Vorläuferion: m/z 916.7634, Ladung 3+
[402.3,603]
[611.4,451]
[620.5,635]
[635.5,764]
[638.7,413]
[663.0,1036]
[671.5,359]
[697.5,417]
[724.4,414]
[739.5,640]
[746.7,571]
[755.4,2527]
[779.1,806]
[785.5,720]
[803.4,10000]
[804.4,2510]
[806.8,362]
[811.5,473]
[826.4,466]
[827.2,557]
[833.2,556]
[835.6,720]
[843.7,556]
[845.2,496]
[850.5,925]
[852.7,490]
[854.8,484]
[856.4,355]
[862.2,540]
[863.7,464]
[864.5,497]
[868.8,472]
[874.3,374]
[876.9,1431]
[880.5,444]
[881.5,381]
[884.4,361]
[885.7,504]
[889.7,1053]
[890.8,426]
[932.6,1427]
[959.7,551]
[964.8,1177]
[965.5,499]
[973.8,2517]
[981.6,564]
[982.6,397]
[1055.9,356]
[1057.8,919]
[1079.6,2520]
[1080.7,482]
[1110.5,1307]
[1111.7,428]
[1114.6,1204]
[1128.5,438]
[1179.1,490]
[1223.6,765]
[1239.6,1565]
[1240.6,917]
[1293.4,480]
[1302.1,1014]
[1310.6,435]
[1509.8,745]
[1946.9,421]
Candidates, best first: {"AYHE(-18.01)QLSVAEITNAC(+57.02)FEPANQM(+15.99)VK": "75%", "AYHEQLS(-18.01)VAEITNAC(+57.02)FEPANQM(+15.99)VK": "5%"}
Localization is not certain.
Observed mass: 2747.268 Da
What each peak is (first sequence): 402.3 -> y7^2+, 611.4 -> b5, 620.5 -> y10^2+, 635.5 -> y5, 663.0 -> b12^2+, 724.4 -> b6, 755.4 -> b14^2+, 785.5 -> y7-H2O, 803.4 -> y7, 804.4 -> y7 isotope, 811.5 -> b7, 826.4 -> b15-H2O^2+, 835.6 -> b15^2+, 884.4 -> y15^2+, 932.6 -> y8, 964.8 -> b17-H2O^2+ or b17-NH3^2+, 973.8 -> b17^2+, 981.6 -> b9, 982.6 -> b9 isotope, 1057.8 -> b19^2+, 1079.6 -> y9, 1080.7 -> y9 isotope, 1110.5 -> b10, 1111.7 -> b10 isotope, 1114.6 -> b20^2+, 1223.6 -> b11, 1239.6 -> y10, 1240.6 -> y10 isotope, 1302.1 -> b23^2+, 1310.6 -> y11, 1509.8 -> b14

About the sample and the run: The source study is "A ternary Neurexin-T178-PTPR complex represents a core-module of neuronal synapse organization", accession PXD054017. The study's record names Mus musculus and Rattus norvegicus. For digestion, trypsin was used. Spectra were acquired by CID fragmentation. Low-resolution MS/MS; allow 0.5 m/z on fragment masses.